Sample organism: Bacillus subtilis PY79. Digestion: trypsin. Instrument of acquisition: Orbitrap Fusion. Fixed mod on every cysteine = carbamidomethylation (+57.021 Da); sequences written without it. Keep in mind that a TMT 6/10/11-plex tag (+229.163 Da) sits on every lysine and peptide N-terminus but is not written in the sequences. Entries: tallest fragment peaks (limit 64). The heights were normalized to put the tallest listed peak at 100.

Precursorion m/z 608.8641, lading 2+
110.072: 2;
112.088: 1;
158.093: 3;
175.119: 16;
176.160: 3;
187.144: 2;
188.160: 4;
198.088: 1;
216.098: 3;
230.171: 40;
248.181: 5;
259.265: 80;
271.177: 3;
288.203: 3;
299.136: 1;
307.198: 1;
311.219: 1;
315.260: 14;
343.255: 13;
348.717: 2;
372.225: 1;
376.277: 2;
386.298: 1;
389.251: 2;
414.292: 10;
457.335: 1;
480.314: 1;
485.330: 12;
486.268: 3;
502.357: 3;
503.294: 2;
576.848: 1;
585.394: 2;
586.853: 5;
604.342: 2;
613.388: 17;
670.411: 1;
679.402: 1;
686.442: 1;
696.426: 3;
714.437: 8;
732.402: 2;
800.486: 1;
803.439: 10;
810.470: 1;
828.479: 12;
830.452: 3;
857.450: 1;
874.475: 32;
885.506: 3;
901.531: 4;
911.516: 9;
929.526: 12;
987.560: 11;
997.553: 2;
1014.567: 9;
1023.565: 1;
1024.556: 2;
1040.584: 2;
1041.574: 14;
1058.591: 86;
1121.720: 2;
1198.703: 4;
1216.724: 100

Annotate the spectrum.
112.088 → Imm-R-NH3
158.093 → y(1)-NH3
175.119 → y(1)
230.171 → whole tag
271.177 → y(2)-NH3
288.203 → y(2)
315.260 → a(1)
343.255 → b(1)
372.225 → y(3)-NH3
386.298 → a(2)
389.251 → y(3)
414.292 → b(2)
457.335 → a(3)
485.330 → b(3)
486.268 → y(4)-NH3
503.294 → y(4)
585.394 → a(4)
604.342 → y(5)
613.388 → b(4)
686.442 → a(5)
696.426 → b(5)-H2O
714.437 → b(5)
732.402 → y(6)
800.486 → a(6)
803.439 → y(7)
810.470 → b(6)-H2O
828.479 → b(6)
857.450 → y(8)-NH3
874.475 → y(8)
901.531 → a(7)
911.516 → b(7)-H2O
929.526 → b(7)
1216.724 → prec

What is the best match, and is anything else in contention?
IAAQTNTIR
Probability: 0.99

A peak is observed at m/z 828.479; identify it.
m/z 828.479 = b(6); the first 6 residues (IAAQTN), charge 1+.

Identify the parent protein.
Uncharacterized protein YceB (yceB, O34504), residues 63 to 71.

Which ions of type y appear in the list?
y1, y2, y3, y4, y5, y6, y7 and y8.